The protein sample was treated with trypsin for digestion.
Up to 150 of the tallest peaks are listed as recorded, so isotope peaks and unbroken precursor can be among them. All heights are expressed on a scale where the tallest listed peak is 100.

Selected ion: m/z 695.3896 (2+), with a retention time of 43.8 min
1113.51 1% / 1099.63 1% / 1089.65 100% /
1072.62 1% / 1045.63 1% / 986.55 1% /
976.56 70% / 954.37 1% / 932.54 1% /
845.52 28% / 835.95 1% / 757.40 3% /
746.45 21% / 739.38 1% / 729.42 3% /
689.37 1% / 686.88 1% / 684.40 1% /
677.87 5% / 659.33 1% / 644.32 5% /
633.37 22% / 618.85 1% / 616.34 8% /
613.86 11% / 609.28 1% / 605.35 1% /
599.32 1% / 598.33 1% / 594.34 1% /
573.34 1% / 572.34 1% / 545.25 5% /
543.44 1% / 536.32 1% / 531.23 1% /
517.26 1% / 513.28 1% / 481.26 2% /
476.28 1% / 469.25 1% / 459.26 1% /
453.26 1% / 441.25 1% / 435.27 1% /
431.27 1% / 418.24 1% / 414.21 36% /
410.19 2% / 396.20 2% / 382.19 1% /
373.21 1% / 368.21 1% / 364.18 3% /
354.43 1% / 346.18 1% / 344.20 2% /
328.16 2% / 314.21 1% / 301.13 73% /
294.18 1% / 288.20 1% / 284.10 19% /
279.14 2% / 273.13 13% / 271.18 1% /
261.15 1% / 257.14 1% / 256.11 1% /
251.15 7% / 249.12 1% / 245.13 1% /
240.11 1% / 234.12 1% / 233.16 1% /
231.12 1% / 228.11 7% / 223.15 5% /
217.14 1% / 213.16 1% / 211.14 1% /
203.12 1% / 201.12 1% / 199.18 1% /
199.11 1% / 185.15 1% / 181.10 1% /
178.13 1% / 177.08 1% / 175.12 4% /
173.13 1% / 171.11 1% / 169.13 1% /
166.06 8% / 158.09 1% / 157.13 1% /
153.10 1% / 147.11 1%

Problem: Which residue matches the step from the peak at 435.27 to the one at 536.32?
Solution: They sit 101.05 apart, and that matches threonine (T) (residue mass 101.05).

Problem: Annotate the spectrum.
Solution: [(175.12, "y1 +R"), (288.20, "y2 +L"), (435.27, "y3 +F"), (536.32, "y4 +T"), (633.37, "y5 +P"), (746.45, "y6 +L"), (845.52, "y7 +V"), (976.56, "y8 +M"), (1089.65, "y9 +L"), (613.86, "y10^2 +H"), (301.13, "b2 +YH"), (414.21, "b3 +L"), (545.25, "b4 +M"), (644.32, "b5 +V"), (757.40, "b6 +L"), (158.09, "y1-17"), (271.18, "y2-17"), (418.24, "y3-17"), (616.34, "y5-17"), (729.42, "y6-17"), (1072.62, "y9-17"), (396.20, "b3-18"), (469.25, "b8-18^2"), (273.13, "a2"), (517.26, "a4"), (686.88, "p-17^2"), (171.11, "internal PT-28"), (181.10, "internal PT-18"), (199.11, "internal PT"), (203.12, "internal MV-28"), (211.14, "internal LP"), (213.16, "internal VL"), (217.14, "internal LM-28"), (223.15, "internal HL-28"), (231.12, "internal MV"), (245.13, "internal LM"), (249.12, "internal TF"), (251.15, "internal HL"), (328.16, "internal PTF-18"), (344.20, "internal LMV"), (346.18, "internal PTF"), (382.19, "internal HLM"), (459.26, "internal LPTF"), (481.26, "internal HLMV")]

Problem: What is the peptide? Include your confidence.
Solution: YHLMVLPTFLR (confidence 0.99)

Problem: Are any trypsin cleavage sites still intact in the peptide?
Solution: None.

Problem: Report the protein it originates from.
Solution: Probable alpha,alpha-trehalose-phosphate synthase [UDP-forming] 10 (TPS10, O80738), residues 207 to 217; number of other genes with the same peptide: 14.